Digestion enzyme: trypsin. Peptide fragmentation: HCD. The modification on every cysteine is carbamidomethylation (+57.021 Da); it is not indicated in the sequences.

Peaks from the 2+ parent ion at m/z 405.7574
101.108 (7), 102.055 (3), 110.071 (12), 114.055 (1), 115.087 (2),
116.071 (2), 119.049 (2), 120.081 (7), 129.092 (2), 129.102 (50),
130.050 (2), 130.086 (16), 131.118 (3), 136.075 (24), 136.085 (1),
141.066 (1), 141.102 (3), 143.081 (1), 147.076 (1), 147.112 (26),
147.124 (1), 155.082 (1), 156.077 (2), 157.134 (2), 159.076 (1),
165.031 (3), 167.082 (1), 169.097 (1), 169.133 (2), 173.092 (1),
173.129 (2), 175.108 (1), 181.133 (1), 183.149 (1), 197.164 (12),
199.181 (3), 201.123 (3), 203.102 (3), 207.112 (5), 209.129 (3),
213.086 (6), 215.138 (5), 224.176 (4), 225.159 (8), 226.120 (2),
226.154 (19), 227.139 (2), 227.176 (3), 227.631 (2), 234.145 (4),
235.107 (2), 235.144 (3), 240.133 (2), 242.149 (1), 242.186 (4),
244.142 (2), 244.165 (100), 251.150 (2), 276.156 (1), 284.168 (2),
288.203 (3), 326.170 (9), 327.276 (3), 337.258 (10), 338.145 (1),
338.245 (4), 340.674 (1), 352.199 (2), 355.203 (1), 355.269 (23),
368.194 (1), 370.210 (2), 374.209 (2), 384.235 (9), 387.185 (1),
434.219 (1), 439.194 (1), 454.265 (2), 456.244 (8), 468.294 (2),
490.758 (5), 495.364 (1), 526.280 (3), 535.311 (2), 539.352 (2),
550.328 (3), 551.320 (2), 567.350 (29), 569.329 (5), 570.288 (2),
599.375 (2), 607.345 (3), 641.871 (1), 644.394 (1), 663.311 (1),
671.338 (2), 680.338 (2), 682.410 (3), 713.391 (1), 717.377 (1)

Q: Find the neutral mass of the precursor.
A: Mass (neutral) 809.500 Da, computed as (m/z − 1.00728) × 2.

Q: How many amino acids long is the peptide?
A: 7 residues.

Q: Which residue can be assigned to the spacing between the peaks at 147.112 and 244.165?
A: A residue mass of 97.053, that of proline (P), matches the observed gap of 97.053.

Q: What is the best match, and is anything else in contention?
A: KLIPDPK, 95%

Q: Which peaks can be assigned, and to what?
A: 101.108 (a(1)), 129.102 (y(1)-H2O), 130.086 (y(1)-NH3), 147.112 (y(1)), 199.181 (internal-LI-CO), 213.086 (internal-PD), 224.176 (b(2)-H2O), 225.159 (b(2)-NH3), 226.154 (y(2)-H2O), 227.139 (y(2)-NH3), 227.176 (internal-LI), 242.186 (b(2)), 244.165 (y(2)), 326.170 (internal-IPD), 327.276 (a(3)), 337.258 (b(3)-H2O), 338.245 (b(3)-NH3), 355.269 (b(3)), 456.244 (y(4)), 539.352 (a(5)), 550.328 (b(5)-NH3), 551.320 (y(5)-H2O), 567.350 (b(5)), 569.329 (y(5)), 682.410 (y(6))

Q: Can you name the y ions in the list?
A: y1, y2, y4, y5 and y6.

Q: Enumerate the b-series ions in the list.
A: b2, b3 and b5.

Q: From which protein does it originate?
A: Protein kinase C alpha type (PRKCA, P17252), residues 199 to 205; it is shared, with other genes numbering 1.

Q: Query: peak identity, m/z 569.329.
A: Peak at m/z 569.329, assigned y(5): the last 5 residues (IPDPK), charge 1+.